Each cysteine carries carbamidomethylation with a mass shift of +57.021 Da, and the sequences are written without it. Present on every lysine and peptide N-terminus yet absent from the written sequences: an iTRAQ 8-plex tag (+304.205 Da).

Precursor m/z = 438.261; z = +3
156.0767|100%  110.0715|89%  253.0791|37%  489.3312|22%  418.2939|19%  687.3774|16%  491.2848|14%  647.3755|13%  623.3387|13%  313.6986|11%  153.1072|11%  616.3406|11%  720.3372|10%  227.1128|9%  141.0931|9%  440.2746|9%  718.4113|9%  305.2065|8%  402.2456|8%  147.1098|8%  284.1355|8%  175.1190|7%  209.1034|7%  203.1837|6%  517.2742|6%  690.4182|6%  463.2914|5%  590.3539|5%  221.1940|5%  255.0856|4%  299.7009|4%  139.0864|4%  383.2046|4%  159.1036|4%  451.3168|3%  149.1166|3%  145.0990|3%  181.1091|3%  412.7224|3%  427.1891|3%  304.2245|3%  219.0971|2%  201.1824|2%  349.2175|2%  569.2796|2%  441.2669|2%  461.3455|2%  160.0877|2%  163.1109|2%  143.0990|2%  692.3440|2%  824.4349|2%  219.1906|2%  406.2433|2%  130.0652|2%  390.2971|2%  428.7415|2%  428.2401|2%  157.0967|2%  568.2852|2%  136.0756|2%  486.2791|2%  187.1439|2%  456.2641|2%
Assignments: immonium H (110.07) | y1 (175.12) | b3^2+ (313.70) | b4^2+ (349.22) | a1 (390.30) | y3 (402.25) | y7^2+ (412.72) | b1 (418.29) | b6^2+ (456.26) | a2 (461.35) | b2 (489.33) | y4 (517.27) | y5 (616.34) | y6 (687.38) | y7 (824.43)
Call: LAHAVDQVR
Probability correct: 0.99
Not ruled out: none found
Modifications: only the fixed ones; Molecular formula: C50[13C]7H97N18[15N]O16; Calculated monoisotopic mass: 1311.7566 Da; Cleavages seen: 7 of 8; Protein match: Uncharacterized protein (C7M84_001778, A0A423TSV4); Organism: Penaeus vannamei; Residues the ladder does not order: Q7-V8

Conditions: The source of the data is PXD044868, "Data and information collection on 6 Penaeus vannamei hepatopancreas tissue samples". Sample origin: Penaeus vannamei. The sample: material: hepatopancreas; treatment: white spot syndrome virus infection; time: 12 h post infection. The proteins had been digested by trypsin. Instrument for these spectra: Q Exactive HF.